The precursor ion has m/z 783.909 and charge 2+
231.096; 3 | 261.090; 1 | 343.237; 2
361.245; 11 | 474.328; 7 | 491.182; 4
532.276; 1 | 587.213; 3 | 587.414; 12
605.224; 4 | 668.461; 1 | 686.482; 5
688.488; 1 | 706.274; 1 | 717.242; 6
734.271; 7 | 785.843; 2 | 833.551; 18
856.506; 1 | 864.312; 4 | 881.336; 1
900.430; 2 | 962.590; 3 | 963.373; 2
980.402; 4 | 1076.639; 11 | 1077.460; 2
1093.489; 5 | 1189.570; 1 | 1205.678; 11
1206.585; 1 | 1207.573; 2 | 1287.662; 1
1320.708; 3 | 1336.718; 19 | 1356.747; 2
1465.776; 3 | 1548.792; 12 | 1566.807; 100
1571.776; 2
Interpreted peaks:
- y2 +K[+86.0368]K, 361.245
- y3 +I, 474.328
- y4 +L, 587.414
- y5 +V, 686.482
- y6 +F, 833.551
- y7 +E, 962.590
- y8 +N, 1076.639
- y9 +E, 1205.678
- y10 +M, 1336.718
- y11 +E, 1465.776
- b2 +TE, 231.096
- b4 +ME, 491.182
- b5 +N, 605.224
- b6 +E, 734.271
- b7 +F, 881.336
- b8 +V, 980.402
- b9 +L, 1093.489
- b10 +I, 1206.585
- y2-H2O, 343.237
- b5-H2O, 587.213
- b6-NH3, 717.242
- b7-NH3, 864.312
- b8-NH3, 963.373
- a6, 706.274
- prec, 1566.807
- int EM, 261.090
Match: TEMENEFVLIK[+86.0368]K
Posterior probability: 0.90
Explained intensity: 88%
Cleavages seen: 10 of 11
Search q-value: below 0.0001
Protein match: Keratin, type II cytoskeletal 8 (Krt8, P11679)
Residues: 193-204
Protein's organism: Mus musculus
Neutral mass: 1565.803 Da
Order not shown by the fragments: K11-K12

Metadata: Sample: Mus musculus. Sample details: material: kidney. Enzyme used for proteolysis: trypsin. Data acquired on timsTOF Pro. Fragments with a clear isotope pattern were recalculated as singly charged ions.